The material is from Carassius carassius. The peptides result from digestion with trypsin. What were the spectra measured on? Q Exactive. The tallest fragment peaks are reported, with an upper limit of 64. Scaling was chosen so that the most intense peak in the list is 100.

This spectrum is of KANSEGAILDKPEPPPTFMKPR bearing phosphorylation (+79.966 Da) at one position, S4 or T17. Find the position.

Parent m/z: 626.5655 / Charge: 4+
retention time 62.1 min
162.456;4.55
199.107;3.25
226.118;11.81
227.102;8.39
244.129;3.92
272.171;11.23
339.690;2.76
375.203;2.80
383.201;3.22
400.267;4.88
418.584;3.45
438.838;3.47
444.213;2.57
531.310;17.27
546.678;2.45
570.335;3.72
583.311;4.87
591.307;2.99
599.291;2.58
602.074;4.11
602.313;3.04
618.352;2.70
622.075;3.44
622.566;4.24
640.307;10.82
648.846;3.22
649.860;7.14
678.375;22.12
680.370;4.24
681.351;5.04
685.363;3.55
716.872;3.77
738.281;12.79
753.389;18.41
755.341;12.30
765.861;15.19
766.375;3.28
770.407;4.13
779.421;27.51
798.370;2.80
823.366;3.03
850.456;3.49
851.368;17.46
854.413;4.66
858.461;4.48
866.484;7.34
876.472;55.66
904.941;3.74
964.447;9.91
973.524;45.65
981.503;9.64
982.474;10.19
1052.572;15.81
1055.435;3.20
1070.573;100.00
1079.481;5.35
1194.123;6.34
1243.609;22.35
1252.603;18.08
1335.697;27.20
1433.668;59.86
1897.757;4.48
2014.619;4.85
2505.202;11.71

The residue carrying it is S4: KANS[Phospho]EGAILDKPEPPPTFMKPR. Looking at y7 at 876.472, y9 at 1070.573 and b13 at 1433.668, the match is with S4, not with T17.

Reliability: 0.99
Peak assignments: 199.107 internal-PT, 227.102 internal-PE, 244.129 internal-DK, 272.171 y2, 339.690 y5++, 383.201 b4-H3PO4, 400.267 y3, 531.310 y4, 591.307 y10-H2O++, 602.074 prec-H3PO4++++, 622.075 prec-H2O++++, 640.307 b7-H3PO4, 648.846 y11++, 678.375 y5, 716.872 b14-H3PO4++, 738.281 b7, 753.389 b8-H3PO4, 765.861 b14++, 770.407 y13++, 779.421 y6, 823.366 a8, 851.368 b8, 854.413 b16-NH3++, 858.461 y7-H2O, 866.484 b9-H3PO4, 876.472 y7, 904.941 b17-NH3++, 964.447 b9, 973.524 y8, 981.503 b10-H3PO4, 1052.572 y9-H2O, 1070.573 y9, 1079.481 b10, 1335.697 b13-H3PO4, 1433.668 b13